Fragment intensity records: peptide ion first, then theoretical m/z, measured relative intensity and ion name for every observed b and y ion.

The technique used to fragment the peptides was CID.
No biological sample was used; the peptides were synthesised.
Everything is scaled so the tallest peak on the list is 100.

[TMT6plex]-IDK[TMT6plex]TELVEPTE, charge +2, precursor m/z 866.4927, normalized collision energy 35
249.108 1 y2
343.254 1 b1
346.161 5 y3
458.281 7 b2
475.203 1 y4
523.318 11 b5^2
579.860 21 b6^2
629.395 35 b7^2
637.856 1 y9^2
687.356 8 y6
693.916 100 b8^2
695.369 12 y10^2
742.442 11 b9^2
792.966 12 b10^2
815.539 2 b3
916.587 1 b4
1045.629 4 b5
1158.714 7 b6
1257.782 9 b7
1274.704 4 y9
1386.824 17 b8
1389.731 1 y10

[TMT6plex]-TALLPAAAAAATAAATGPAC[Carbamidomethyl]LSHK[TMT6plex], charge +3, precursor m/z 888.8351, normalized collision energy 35
331.218 3 b1
376.276 21 y1
402.255 7 b2
437.244 6 y5^2
472.763 1 y6^2
513.335 15 y2
515.339 24 b3
521.289 21 y7^2
549.800 27 y8^2
600.367 48 y3
628.423 88 b4
635.842 16 y10^2
671.361 13 y11^2
706.880 9 y12^2
713.451 16 y4
725.476 6 b5
757.403 13 y13^2
792.922 9 y14^2
796.513 18 b6
828.440 7 y15^2
863.959 1 y16^2
867.550 52 b7
873.481 22 y5
899.478 3 y17^2
934.996 4 y18^2
938.587 18 b8
944.518 9 y6
970.515 1 y19^2
1009.624 22 b9
1019.041 36 y20^2
1041.571 91 y7
1075.583 10 y21^2
1080.661 21 b10
1098.593 100 y8
1132.125 4 y22^2
1145.115 10 b23^2
1151.699 15 b11
1167.644 6 y23^2
1199.640 64 y9
1252.746 16 b12
1270.677 37 y10
1323.783 7 b13
1341.715 31 y11
1394.820 10 b14
1412.752 10 y12
1465.858 7 b15
1513.799 7 y13
1566.905 9 b16
1584.837 3 y14
1623.927 4 b17

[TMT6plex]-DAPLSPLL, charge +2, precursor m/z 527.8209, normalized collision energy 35
245.186 1 y2
342.239 74 y3
345.197 4 b1
416.234 3 b2
429.271 12 y4
513.287 1 b3
626.371 13 b4
639.408 2 y6
713.403 100 b5
923.540 5 b7

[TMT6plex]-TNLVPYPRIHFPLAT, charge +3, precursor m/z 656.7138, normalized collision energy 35
401.239 7 y4
445.261 4 b2
526.306 1 y9^2
548.308 4 y5
558.345 22 b3
585.845 2 b8^2
607.838 3 y10^2
642.387 1 b9^2
710.917 39 b10^2
762.440 4 y13^2
784.451 100 b11^2
889.519 9 b13^2
917.529 1 b6
925.038 6 b14^2
1051.605 2 y9
1311.721 3 y11

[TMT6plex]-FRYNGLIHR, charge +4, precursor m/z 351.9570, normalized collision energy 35
156.593 10 y2^2
175.119 11 y1
213.135 8 y3^2
267.173 2 b2^2
269.677 1 y4^2
312.178 58 y2
405.727 7 b4^2
410.903 4 b8^3
425.262 29 y3
434.237 100 b5^2
490.779 75 b6^2
533.340 3 b2
538.346 1 y4
547.321 11 b7^2

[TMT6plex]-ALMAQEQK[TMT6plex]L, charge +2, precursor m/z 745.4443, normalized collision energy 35
301.207 26 b1
414.291 26 b2
473.282 3 y6^2
489.360 20 y2
538.802 2 y7^2
545.332 30 b3
595.344 3 y8^2
616.369 31 b4
617.418 31 y3
679.897 100 b8^2
873.470 22 b6
874.520 23 y5
945.557 32 y6
1001.529 11 b7
1076.597 30 y7
1189.681 17 y8